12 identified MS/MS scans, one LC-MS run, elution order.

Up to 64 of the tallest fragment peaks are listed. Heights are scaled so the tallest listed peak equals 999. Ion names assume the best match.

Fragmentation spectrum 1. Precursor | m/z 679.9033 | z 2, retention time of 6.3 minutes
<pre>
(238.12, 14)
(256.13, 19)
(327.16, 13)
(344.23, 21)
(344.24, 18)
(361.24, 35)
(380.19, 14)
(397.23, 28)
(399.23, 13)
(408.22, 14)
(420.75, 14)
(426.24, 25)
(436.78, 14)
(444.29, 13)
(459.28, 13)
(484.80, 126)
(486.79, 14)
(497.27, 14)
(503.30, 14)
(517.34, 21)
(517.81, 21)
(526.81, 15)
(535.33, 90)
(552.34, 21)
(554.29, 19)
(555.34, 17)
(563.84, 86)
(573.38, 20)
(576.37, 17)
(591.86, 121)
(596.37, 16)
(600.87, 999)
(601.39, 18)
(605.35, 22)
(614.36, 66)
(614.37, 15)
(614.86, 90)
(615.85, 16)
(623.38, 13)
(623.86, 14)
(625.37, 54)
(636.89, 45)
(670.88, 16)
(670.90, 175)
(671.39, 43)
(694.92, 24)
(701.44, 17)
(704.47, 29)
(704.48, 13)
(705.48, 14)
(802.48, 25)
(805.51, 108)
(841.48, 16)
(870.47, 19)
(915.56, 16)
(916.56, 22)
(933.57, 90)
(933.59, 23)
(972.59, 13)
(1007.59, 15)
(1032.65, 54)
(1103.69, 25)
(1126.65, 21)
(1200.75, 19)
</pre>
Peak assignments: 361.24 = y3 +KTL | 576.37 = y5 +SK | 704.47 = y6 +K | 805.51 = y7 +T | 933.57 = y8 +Q | 1032.65 = y9 +V | 1103.69 = y10 +A | 552.34 = y10++ | 1200.75 = y11 +P | 600.87 = y11++ | 256.13 = b3 +SAP | 426.24 = b5 +AV | 554.29 = b6 +Q | 870.47 = b9 +TKS | 1126.65 = b11 +KK | 563.84 = b11++ | 614.36 = b12++ +T | 344.23 = y6-NH3++ | 915.56 = y8-H2O | 591.86 = y11-H2O++ | 238.12 = b3-H2O | 408.22 = b5-H2O | 605.35 = b12-H2O++ | 670.90 = precursor-H2O++ | 671.39 = precursor-NH3++ | 625.37 = internal PAVQTK | 614.86 = b12++ 13C
Best candidate: SAPAVQTKSKKTL, 99%
Formula: C59H107N17O19 | Theoretical neutral mass: 1357.7929 Da | Explained intensity: 73% | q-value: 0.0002 | From protein: Trifunctional enzyme subunit beta, mitochondrial (Hadhb, Q99JY0)

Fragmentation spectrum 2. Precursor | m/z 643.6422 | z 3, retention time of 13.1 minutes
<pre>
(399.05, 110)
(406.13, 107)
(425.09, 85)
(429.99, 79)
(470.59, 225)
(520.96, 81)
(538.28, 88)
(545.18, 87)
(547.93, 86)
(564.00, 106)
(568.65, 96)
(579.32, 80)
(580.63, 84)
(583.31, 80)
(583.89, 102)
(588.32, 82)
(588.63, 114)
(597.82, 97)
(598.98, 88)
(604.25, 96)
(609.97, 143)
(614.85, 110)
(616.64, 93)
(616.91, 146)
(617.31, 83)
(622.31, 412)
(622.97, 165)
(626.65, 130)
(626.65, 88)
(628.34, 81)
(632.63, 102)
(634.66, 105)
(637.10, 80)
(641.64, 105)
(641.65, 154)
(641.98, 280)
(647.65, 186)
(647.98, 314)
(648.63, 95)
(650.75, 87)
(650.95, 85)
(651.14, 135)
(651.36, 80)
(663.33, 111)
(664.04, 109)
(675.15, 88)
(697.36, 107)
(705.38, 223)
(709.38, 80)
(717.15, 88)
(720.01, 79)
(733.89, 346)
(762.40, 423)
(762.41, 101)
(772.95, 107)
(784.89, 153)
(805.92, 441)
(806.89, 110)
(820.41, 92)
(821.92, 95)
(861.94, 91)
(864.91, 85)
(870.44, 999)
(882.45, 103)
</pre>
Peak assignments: 628.34 = y11++ | 705.38 = y13++ +PG | 733.89 = y14++ +G | 762.40 = y15++ +G | 805.92 = y16++ +S | 870.44 = y17++ +E | 406.13 = b3 +(+42.01)-M(+15.99)ES | 861.94 = y17-NH3++ | 622.31 = precursor-CH4SO+++
Best candidate: (+42.01)-M(+15.99)ESGGPGNYSAAARRPLH, 90%
Formula: C80H125N27O27S | Theoretical neutral mass: 1927.8959 Da | Explained intensity: 34% | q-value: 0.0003 | From protein: Aminopeptidase B (Rnpep, Q8VCT3)

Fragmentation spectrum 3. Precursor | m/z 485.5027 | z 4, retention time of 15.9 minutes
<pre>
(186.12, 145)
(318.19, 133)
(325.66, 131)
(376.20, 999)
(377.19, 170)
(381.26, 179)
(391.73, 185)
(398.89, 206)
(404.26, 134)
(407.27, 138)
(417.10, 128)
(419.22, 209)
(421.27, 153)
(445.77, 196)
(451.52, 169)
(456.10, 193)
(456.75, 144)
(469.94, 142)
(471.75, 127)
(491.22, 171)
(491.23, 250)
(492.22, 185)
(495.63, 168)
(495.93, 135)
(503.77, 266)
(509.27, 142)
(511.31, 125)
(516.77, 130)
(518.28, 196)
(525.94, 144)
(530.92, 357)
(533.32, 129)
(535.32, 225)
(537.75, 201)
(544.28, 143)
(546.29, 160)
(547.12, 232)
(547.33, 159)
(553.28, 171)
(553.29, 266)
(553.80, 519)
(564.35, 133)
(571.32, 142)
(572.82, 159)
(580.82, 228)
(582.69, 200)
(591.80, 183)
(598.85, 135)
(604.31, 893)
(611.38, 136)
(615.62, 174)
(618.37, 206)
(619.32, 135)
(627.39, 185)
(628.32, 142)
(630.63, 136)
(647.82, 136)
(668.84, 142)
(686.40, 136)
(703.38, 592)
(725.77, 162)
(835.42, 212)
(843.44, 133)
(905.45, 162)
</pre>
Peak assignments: 376.20 = y3 +SRN | 491.23 = y4 +D | 604.31 = y5 +I | 703.38 = y6 +V | 905.45 = y8 +AM | 377.19 = y10+++ +SH | 553.29 = b11++ | 509.27 = b10-NH3++
Best candidate: GHSLKSSLSHAMVIDSRN, 90%
Formula: C80H135N27O27S | Theoretical neutral mass: 1937.9741 Da | Explained intensity: 26% | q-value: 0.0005 | From protein: Sorting and assembly machinery component 50 homolog (Samm50, Q8BGH2)

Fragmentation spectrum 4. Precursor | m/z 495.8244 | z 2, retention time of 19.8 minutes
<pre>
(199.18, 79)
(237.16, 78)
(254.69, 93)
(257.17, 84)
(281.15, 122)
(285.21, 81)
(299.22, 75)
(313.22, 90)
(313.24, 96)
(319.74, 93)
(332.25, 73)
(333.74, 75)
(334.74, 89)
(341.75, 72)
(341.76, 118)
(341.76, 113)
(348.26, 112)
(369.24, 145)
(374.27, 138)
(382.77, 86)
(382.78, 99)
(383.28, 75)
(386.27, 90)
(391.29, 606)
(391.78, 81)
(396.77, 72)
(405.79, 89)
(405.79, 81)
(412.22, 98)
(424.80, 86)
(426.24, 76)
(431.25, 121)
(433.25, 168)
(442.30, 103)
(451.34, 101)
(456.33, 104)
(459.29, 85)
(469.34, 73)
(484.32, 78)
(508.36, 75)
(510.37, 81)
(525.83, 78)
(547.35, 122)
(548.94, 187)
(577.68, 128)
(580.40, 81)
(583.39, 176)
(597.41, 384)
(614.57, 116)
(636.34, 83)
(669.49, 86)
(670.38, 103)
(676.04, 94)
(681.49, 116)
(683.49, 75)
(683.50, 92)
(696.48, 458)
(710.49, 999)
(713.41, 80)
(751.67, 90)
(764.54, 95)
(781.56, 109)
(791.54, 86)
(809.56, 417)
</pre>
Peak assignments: 281.15 = y2 +VY | 484.32 = b5 | 597.41 = b6 +L | 710.49 = b7 +I | 809.56 = b8 +V | 396.77 = b8-NH3++ | 456.33 = a5 | 781.56 = a8
Best candidate: AGKKVLIVY, 99%
Formula: C48H83N11O11 | Theoretical neutral mass: 989.6274 Da | Explained intensity: 27% | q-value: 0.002 | From protein: Ribosyldihydronicotinamide dehydrogenase [quinone] (Nqo2, Q9JI75)

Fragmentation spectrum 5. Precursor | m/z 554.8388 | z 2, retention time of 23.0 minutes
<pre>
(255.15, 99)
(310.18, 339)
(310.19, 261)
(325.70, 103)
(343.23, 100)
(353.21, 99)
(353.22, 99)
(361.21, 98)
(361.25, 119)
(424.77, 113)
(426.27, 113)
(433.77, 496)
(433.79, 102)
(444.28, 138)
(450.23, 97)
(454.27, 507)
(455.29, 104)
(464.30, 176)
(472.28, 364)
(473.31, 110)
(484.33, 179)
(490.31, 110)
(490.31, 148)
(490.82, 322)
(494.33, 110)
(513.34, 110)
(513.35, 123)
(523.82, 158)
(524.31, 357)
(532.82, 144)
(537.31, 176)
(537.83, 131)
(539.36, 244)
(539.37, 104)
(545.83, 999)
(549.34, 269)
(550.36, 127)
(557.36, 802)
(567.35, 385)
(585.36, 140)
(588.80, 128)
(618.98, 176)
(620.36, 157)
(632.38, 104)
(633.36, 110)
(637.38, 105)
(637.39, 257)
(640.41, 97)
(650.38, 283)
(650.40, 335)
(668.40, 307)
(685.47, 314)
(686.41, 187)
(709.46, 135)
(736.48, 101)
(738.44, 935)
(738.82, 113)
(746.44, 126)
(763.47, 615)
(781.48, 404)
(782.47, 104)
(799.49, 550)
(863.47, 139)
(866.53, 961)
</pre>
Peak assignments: 310.18 = y2 +KY | 524.31 = y4 +TI | 637.39 = y5 +I | 738.44 = y6 +T | 866.53 = y7 +K | 433.77 = y7++ | 490.31 = y8++ +I | 472.28 = b4 | 585.36 = b5 +I | 686.41 = b6 +T | 799.49 = b7 +I | 464.30 = b8++ +K | 620.36 = y5-NH3 | 310.19 = y5-H2O++ | 361.21 = y6-NH3++ | 424.77 = y7-H2O++ | 353.22 = b3-H2O | 454.27 = b4-H2O | 567.35 = b5-H2O | 668.40 = b6-H2O | 781.48 = b7-H2O | 782.47 = b7-NH3 | 455.29 = b8-H2O++ | 444.28 = a4 | 557.36 = a5 | 545.83 = precursor-H2O++
Best candidate: EIKTITIKY, 99%
Formula: C52H89N11O15 | Theoretical neutral mass: 1107.6540 Da | Explained intensity: 61% | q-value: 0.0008 | From protein: 2-aminomuconic semialdehyde dehydrogenase (Aldh8a1, Q8BH00)

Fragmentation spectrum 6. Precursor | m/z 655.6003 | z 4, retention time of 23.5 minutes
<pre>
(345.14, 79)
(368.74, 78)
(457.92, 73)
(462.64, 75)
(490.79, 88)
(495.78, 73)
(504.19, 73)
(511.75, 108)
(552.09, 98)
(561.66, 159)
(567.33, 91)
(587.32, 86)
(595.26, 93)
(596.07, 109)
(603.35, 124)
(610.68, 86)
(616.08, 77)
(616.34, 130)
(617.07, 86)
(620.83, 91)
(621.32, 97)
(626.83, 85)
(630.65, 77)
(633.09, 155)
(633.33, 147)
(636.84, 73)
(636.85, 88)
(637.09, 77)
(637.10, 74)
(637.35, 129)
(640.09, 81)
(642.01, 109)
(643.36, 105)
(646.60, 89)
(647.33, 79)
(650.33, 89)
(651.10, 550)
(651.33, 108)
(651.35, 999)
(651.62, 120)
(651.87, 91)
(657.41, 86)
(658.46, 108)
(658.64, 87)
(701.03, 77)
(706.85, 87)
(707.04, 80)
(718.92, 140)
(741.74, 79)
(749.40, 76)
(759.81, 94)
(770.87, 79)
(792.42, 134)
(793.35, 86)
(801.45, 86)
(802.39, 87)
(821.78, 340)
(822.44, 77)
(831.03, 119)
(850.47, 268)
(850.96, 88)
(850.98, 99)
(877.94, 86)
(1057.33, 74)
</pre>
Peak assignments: 368.74 = y6++ | 850.47 = y14++ | 749.40 = y19+++ | 616.08 = y21++++ +SK | 706.85 = b13++ | 877.94 = b16++ +KVD | 651.10 = precursor-H2O++++ | 616.34 = y21++++ 13C | 651.35 = precursor-H2O++++ 13C
Best candidate: GTSKESAMKTYVEKVDELKKKYG, 90%
Formula: C115H191N29O38S | Theoretical neutral mass: 2618.3626 Da | Explained intensity: 30% | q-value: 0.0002 | From protein: Acyl-CoA-binding protein (Dbi, P31786)

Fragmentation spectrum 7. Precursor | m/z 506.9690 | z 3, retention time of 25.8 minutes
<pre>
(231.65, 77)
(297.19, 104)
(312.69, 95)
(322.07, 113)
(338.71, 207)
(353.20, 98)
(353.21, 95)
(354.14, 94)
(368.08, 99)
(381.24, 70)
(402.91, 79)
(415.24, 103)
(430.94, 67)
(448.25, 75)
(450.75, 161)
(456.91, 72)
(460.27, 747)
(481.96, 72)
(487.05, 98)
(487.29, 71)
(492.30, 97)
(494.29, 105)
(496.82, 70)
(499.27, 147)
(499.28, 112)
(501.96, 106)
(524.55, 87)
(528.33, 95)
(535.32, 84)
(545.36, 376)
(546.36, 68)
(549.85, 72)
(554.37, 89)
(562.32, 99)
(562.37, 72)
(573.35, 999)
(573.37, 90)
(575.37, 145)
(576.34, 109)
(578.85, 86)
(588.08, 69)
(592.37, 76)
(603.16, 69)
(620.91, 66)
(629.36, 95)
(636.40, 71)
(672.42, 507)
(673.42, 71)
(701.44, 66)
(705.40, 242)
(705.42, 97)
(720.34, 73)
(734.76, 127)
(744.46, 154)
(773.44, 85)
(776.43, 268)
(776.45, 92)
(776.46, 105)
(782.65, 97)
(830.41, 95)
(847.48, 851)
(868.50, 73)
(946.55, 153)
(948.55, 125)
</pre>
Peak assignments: 705.40 = y6 | 353.21 = y6++ | 776.45 = y7 +A | 847.48 = y8 +A | 946.55 = y9 +V | 460.27 = b4 | 573.35 = b5 +I | 672.42 = b6 +V | 549.85 = b10++ | 415.24 = y8-H2O++ | 545.36 = a5
Best candidate: RGVFIVAAKRTPFG, 90%
Formula: C71H115N21O16 | Theoretical neutral mass: 1517.8831 Da | Explained intensity: 45% | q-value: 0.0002 | From protein: 3-ketoacyl-CoA thiolase, mitochondrial (Acaa2, Q8BWT1)

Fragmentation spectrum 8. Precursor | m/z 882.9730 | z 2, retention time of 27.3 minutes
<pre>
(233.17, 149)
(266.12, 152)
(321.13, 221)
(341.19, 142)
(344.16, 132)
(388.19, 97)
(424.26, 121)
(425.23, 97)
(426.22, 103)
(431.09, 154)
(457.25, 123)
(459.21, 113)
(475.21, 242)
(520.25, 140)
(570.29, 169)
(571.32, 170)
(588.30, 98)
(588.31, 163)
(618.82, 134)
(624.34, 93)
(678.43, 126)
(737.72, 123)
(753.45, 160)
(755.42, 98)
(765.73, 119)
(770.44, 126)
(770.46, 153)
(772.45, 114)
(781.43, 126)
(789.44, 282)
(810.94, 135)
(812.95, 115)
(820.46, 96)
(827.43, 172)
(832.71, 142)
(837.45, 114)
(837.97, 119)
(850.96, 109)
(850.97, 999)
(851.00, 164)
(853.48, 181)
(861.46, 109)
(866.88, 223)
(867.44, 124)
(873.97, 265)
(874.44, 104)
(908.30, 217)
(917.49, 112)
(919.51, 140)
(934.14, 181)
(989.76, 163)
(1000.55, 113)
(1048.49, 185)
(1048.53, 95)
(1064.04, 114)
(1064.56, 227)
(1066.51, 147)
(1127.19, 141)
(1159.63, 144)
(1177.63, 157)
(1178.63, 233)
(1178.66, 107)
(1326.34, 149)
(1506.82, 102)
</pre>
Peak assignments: 571.32 = y5 | 770.46 = y7 +AK | 917.49 = y8 +M(+15.99) | 1064.56 = y9 +F | 1177.63 = y10 +L | 388.19 = b4 | 475.21 = b5 +S | 588.30 = b6 +I | 1066.51 = b10 | 341.19 = y3-NH3 | 853.48 = y8-CH4SO | 1000.55 = y9-CH4SO | 570.29 = b6-H2O | 1048.53 = b10-H2O | 850.97 = precursor-CH4SO++ | 873.97 = precursor-H2O++
Best candidate: TSAQSILFM(+15.99)AKVNNPK, 99%
Formula: C77H129N21O24S | Theoretical neutral mass: 1763.9240 Da | Explained intensity: 33% | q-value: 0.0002 | From protein: Serine protease inhibitor A3K (Serpina3k, P07759)

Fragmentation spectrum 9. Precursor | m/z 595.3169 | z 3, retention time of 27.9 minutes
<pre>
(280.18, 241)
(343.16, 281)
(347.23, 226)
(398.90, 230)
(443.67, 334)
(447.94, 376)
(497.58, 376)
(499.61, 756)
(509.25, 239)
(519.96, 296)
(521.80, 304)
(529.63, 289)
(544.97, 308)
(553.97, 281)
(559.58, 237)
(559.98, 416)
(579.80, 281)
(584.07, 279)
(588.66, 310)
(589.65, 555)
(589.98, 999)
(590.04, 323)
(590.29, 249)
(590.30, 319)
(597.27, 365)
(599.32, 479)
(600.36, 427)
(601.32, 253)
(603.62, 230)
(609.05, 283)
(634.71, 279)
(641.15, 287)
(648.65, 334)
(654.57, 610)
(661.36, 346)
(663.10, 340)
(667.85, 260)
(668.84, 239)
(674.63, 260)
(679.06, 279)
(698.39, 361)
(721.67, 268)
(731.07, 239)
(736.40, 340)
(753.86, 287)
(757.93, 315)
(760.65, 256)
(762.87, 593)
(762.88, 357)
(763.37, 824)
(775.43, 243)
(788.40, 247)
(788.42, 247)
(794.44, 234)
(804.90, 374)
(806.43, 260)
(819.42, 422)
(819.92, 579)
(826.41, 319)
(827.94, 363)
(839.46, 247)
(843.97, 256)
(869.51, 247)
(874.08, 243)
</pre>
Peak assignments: 347.23 = y3 +SLK | 819.42 = b6 | 668.84 = b11++ | 762.87 = b13++ +TS | 753.86 = b13-H2O++ | 763.37 = b13++ 13C
Best candidate: RMFDRIFGQANTSLK, 90%
Formula: C78H126N24O22S | Theoretical neutral mass: 1782.9199 Da | Explained intensity: 12% | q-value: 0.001 | From protein: Long-chain-fatty-acid--CoA ligase 1 (Acsl1, P41216)

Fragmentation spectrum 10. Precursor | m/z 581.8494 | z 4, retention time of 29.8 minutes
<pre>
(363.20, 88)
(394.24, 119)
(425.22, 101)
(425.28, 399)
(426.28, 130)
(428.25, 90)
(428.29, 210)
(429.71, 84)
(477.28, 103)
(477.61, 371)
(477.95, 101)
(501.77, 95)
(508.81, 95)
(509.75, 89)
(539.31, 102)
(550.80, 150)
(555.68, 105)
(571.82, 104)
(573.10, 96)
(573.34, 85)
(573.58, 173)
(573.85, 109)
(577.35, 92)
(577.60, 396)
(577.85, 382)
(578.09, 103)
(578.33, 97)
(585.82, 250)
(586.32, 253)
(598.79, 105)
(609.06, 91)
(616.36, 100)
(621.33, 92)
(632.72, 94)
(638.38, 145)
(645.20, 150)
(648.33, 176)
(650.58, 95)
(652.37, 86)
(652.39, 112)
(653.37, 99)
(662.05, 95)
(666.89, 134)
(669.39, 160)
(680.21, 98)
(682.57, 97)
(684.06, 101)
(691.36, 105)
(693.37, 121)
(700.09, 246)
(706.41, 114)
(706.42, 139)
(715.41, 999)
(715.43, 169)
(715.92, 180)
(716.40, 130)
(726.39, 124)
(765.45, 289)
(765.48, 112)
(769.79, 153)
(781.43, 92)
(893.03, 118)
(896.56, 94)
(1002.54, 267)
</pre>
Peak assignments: 428.29 = y4 | 616.36 = y10++ | 666.89 = y11++ +T | 715.41 = y12++ +P | 477.28 = y12+++ | 893.03 = y15++ +ELL | 638.38 = y16+++ +K | 662.05 = y17+++ +A | 669.39 = b6 | 706.41 = y12-H2O++ | 394.24 = b4-H2O | 652.37 = b6-NH3 | 765.45 = b7-NH3 | 577.35 = precursor-H2O++++ | 577.60 = precursor-NH3++++ | 726.39 = internal PTKDRQ | 577.85 = precursor-NH3++++ 13C
Best candidate: QVIAKELLPTKDRQYLPALK, 90%
Formula: C107H182N28O29 | Theoretical neutral mass: 2323.3628 Da | Explained intensity: 36% | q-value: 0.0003

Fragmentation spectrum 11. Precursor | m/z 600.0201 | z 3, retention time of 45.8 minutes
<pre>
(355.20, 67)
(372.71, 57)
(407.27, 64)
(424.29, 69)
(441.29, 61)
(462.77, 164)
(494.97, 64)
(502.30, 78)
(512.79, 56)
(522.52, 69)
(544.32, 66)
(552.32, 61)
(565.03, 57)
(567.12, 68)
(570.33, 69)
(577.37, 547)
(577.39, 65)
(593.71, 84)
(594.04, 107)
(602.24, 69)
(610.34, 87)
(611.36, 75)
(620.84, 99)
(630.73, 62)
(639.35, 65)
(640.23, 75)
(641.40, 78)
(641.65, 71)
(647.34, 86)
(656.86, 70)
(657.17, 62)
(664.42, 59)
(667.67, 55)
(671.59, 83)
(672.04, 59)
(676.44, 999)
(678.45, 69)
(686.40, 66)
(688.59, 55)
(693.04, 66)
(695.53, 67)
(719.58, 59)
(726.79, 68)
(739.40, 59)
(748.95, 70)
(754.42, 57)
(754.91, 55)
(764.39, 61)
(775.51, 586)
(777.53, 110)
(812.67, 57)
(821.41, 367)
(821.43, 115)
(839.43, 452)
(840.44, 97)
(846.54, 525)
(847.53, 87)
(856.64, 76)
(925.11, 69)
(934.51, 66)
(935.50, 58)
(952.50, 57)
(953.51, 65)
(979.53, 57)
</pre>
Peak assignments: 407.27 = y3 +FLK | 577.37 = y5 +GI | 676.44 = y6 +V | 775.51 = y7 +V | 846.54 = y8 +A | 570.33 = b5 | 839.43 = b8 +PDG | 952.50 = b9 +I | 611.36 = b12++ +AVV | 552.32 = b5-H2O | 764.39 = b7-H2O | 821.41 = b8-H2O | 934.51 = b9-H2O | 935.50 = b9-NH3
Best candidate: EALKQPDGIAVVGIFLK, 90%
Formula: C84H140N20O23 | Theoretical neutral mass: 1797.0400 Da | Explained intensity: 52% | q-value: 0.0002 | From protein: Carbonic anhydrase 3 (Ca3, P16015)

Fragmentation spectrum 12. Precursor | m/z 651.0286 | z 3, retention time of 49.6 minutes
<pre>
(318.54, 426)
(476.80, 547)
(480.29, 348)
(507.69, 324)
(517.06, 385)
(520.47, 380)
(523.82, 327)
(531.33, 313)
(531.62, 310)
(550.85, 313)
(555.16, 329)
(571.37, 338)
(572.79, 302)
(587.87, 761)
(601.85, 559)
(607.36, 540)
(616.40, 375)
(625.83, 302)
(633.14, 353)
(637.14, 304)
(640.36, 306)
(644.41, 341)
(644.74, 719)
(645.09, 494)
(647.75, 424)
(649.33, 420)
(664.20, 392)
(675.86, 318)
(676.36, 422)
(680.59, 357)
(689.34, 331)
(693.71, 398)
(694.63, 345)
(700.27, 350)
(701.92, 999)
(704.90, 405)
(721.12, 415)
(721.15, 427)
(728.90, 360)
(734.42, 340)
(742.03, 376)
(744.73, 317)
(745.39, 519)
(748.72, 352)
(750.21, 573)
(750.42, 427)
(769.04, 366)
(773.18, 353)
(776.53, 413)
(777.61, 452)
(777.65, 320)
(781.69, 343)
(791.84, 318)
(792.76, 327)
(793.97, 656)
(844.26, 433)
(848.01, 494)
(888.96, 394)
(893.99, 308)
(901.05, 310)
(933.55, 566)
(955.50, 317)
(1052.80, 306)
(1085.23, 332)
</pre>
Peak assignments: 607.36 = b6 | 933.55 = b10 | 531.33 = b11++ +K | 587.87 = b12++ +L | 644.41 = b13++ +L | 701.92 = b14++ +D | 793.97 = b16++ +PS | 893.99 = b18-H2O++
Best candidate: GSLHLVGGVLKLLDPSMSQ, 90%
Formula: C86H147N23O26S | Theoretical neutral mass: 1950.0608 Da | Explained intensity: 17% | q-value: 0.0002 | From protein: Folylpolyglutamate synthase, mitochondrial (Fpgs, P48760)

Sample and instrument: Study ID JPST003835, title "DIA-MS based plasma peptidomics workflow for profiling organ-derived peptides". The analysed material came from Mus musculus. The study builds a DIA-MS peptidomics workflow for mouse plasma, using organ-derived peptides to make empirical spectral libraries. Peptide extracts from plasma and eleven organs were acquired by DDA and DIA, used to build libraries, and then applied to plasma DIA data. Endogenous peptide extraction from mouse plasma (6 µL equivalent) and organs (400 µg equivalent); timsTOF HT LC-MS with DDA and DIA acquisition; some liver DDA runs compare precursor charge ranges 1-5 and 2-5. The sample: material: liver; extract: endogenous peptide extract. The spectra come from peptides that were not subjected to protease digestion. The data come from timsTOF HT.